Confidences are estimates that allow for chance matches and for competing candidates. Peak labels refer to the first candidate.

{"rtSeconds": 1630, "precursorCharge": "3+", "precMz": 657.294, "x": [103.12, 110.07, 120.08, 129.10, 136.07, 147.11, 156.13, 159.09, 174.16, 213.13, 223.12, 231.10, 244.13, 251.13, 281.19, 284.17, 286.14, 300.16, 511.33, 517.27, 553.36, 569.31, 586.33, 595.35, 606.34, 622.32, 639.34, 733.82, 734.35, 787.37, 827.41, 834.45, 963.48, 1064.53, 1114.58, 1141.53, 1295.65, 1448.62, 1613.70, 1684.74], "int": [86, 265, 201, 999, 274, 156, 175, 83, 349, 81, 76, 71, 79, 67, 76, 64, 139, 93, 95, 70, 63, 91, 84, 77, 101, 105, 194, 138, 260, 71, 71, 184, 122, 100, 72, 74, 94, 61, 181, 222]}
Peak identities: {"y2 +HK": 284.17, "y6": 827.41, "y12^2": 733.82, "y13 +F": 1613.70, "y14 +A": 1684.74, "b3 +DGI": 286.14, "y1-18": 129.10, "y12-18": 1448.62, "immonium H": 110.07, "immonium F": 120.08, "immonium W": 159.09}
What it could be:
1. DGIAFGSNEDHWEDLHK, probability 0.90
Calculated mass: 1968.8602 Da; Explained intensity: 41%; Backbone bonds with an ion: 5 of 16; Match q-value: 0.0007; Neutral mass: 1968.860 Da; Order not fixed by the main ion series: D1-I3, G6-H11, W12-L15, H16-K17

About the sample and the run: Proteins were subjected to digestion with trypsin.